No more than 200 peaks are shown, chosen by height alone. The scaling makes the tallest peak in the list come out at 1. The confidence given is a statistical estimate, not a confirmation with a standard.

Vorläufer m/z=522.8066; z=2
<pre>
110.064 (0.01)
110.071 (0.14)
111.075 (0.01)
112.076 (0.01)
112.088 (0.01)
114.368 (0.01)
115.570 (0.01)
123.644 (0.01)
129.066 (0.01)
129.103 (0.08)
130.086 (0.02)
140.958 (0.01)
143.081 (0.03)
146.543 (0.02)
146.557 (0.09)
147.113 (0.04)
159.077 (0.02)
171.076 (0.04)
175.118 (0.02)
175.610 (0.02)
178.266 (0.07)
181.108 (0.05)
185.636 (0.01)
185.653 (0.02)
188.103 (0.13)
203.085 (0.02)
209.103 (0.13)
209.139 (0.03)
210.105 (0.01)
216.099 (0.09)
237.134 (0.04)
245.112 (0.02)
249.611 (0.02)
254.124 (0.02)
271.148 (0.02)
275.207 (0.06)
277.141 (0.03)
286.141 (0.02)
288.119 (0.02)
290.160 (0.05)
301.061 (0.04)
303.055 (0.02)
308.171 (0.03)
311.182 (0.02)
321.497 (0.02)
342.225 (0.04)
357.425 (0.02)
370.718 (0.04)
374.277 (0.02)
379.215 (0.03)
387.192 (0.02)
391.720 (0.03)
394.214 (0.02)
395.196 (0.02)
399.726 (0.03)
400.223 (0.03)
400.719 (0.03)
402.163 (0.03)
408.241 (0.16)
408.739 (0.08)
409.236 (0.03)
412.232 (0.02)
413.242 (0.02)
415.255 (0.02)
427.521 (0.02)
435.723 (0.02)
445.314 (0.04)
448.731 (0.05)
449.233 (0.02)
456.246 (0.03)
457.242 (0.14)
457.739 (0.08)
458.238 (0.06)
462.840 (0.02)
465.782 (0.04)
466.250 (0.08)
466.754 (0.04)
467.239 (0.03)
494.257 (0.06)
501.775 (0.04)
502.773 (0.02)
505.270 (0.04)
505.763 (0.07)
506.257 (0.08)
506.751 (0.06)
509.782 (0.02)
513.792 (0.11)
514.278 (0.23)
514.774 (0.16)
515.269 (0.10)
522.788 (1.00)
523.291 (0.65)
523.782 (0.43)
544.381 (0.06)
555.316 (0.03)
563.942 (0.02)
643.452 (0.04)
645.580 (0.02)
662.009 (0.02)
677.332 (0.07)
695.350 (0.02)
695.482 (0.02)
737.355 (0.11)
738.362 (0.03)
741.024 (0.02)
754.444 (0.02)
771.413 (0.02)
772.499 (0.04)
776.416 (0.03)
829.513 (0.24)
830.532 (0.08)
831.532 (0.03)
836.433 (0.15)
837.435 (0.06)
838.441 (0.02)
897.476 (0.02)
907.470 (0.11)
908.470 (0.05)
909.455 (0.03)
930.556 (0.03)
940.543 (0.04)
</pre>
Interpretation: NTGEVVAVKK
Probability correct: 99%
Alternatives: nothing close
Modifications: none
Chemical formula: C45H81N13O15
Error: +1.1 ppm
Share of listed intensity explained: 15%
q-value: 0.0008
From protein: Tyrosine-protein kinase JAK2 (JAK2, O60674)
Species: Homo sapiens
Neutral mass: 1043.599 Da
Order taken from the database: none
Explained peaks:
  147.113 y1
  275.207 y2
  374.277 y3
  445.314 y4
  544.381 y5
  643.452 y6
  772.499 y7
  829.513 y8
  415.255 y8^2+
  930.556 y9
  465.782 y9^2+
  216.099 b2
  402.163 b4
  129.103 y1-H2O
  130.086 y1-NH3
  188.103 a2
  513.792 prec-H2O^2+
  286.141 int. GEV
  288.119 int. TGE

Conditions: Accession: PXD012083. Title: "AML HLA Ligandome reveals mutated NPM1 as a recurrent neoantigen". Biological source: Homo sapiens. Conditions of this sample: clinical group: acute myeloid leukemia; extract: HLA-bound peptides (immunoprecipitation). No protease step here; the peptides were measured undigested. The fragmentation method was HCD.